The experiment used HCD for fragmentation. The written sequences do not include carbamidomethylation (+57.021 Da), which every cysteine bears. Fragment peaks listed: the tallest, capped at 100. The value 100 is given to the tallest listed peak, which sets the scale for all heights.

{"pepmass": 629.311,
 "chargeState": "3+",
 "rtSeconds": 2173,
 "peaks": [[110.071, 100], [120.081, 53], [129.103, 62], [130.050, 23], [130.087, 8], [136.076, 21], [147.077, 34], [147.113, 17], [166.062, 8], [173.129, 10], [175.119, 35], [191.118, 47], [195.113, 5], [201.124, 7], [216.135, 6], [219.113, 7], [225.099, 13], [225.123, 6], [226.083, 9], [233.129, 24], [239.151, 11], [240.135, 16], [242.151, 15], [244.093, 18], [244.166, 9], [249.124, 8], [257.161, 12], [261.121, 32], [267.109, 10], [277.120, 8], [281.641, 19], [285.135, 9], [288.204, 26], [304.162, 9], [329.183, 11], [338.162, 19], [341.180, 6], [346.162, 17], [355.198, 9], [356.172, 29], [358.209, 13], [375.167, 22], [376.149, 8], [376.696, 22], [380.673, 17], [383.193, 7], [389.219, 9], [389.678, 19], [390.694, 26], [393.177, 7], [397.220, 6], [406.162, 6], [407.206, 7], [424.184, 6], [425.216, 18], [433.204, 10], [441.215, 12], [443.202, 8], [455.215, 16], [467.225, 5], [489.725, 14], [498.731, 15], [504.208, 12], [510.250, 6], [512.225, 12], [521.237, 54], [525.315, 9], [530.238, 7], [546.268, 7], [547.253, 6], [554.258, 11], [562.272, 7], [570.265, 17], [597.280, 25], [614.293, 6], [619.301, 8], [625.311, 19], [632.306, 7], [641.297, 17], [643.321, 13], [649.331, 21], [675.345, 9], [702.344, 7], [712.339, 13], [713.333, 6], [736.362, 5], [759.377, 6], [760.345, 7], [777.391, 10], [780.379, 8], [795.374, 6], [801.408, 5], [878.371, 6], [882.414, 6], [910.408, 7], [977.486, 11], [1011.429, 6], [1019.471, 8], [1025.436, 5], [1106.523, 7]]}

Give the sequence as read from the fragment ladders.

From precursor m/z 629.311 and charge 3+, the neutral mass comes to 1884.911 Da.

From the C-terminus, the y series, with water plus one proton (19.018) as its origin:
y1 147.077: +128.059 = Q
y2 261.121: +114.044 = N
y3 424.184: +163.063 = Y
y4 521.237: +97.053 = P
y5 649.331: +128.094 = K
y6 777.391: +128.060 = Q
Remaining mass between the last y ion and MH+: 1108.53 = an open gap

b ladder (N-terminus first), start = proton (1.007):
b2 219.113: +218.106 = a mass that would fit A + F
b3 356.172: +137.059 = H
b4 443.202: +87.030 = S
b5 530.238: +87.036 = S
b6 643.321: +113.083 = L/I
b7 780.379: +137.058 = H

Between the cleavages of b 780.379 and y 777.391, by the precursor mass: 329.16 = an open gap

Together the steps give [gap 218.106]HSSLH[gap 329.16]QKPYNQ, with each open stretch written as its mass. L stands for leucine or isoleucine, which have the same mass.

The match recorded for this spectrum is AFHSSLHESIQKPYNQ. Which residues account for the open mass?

AF weighs 218.106, for the gap of 218.106.
ESI weighs 329.159, for the gap of 329.16.
Calculated mass 1884.912 Da; observed 1884.911 Da.

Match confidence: firm
Assigned peaks: imm(H) = 110.071, imm(F) = 120.081, y1-NH3 = 130.050, imm(Y) = 136.076, y1 = 147.077, int. SL-CO = 173.129, a2 = 191.118, int. SL = 201.124, b2 = 219.113, int. HS = 225.099, int. IQ = 242.151, y2-NH3 = 244.093, int. QK = 257.161, y2 = 261.121, int. HE = 267.109, int. FH = 285.135, int. SIQ = 329.183, b3-H2O = 338.162, b3 = 356.172, int. PYN = 375.167, int. KPY = 389.219, b7^2+ = 390.694, y3 = 424.184, int. HSSL = 425.216, b4 = 443.202, b8^2+ = 455.215, int. SLHE = 467.225, b9-H2O^2+ = 489.725, b9^2+ = 498.731, y4-NH3 = 504.208, b5-H2O = 512.225, y4 = 521.237, b5 = 530.238, b10-H2O^2+ = 546.268, b11^2+ = 619.301, b6-H2O = 625.311, y5-NH3 = 632.306, b6 = 643.321, y5 = 649.331, y6 = 777.391, b7 = 780.379